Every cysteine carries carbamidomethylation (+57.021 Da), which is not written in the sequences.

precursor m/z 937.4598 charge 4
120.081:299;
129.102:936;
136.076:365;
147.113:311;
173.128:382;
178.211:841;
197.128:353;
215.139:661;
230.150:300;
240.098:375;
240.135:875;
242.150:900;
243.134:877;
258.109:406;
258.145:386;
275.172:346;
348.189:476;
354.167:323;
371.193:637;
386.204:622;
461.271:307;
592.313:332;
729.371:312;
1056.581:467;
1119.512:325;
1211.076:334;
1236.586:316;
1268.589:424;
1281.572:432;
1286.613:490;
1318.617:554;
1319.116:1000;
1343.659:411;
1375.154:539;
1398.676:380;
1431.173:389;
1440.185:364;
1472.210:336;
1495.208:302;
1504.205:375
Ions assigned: no assignments
Proposed peptide: no confident match
Observed mass: 3745.810 Da

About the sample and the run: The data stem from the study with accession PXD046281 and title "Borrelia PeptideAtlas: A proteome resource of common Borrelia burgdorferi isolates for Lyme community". The material is from Borreliella burgdorferi. Recorded for this sample: run type: fraction series; strain: B31-5A4; extract: total proteome, high pH reversed-phase fractionation; fraction: fraction 9.